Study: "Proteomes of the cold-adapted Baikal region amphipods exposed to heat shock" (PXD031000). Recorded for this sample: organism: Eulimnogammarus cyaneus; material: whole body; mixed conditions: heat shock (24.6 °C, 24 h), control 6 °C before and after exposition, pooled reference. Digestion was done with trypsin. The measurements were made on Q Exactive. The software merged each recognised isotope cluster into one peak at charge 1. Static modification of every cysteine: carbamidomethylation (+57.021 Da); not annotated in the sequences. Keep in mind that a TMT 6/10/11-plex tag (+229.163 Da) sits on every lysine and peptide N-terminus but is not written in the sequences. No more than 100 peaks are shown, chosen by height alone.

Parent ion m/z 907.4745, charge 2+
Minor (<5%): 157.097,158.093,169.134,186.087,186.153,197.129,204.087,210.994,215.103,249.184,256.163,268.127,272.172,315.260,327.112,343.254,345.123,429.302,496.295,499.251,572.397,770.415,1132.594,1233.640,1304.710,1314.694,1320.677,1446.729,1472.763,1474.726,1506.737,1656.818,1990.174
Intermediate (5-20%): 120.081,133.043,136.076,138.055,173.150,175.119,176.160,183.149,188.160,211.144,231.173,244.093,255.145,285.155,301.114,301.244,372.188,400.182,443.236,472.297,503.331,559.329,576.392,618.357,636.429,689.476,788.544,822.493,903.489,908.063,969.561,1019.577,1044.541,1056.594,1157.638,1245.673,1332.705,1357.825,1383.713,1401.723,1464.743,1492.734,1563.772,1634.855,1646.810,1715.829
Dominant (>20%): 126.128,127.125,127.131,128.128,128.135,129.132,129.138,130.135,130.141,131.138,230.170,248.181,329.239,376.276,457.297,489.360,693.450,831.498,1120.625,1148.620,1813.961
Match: LESIGAEDIVDGNPR
P(correct): 0.70
Precursor neutral mass: 1812.934 Da
Peak assignments: 175.119 y(1), 272.172 y(2), 443.236 y(4), 770.415 y(7), 343.254 b(1), 472.297 b(2), 559.329 b(3), 1044.541 b(8), 158.093 y(1)-17, 255.145 y(2)-17, 315.260 a(1), 230.170 intact tag, 126.128 tag reporter, 127.125 tag reporter, 127.131 tag reporter, 128.128 tag reporter, 128.135 tag reporter, 129.132 tag reporter, 129.138 tag reporter, 130.135 tag reporter, 130.141 tag reporter, 131.138 tag reporter, 231.173 intact tag 13C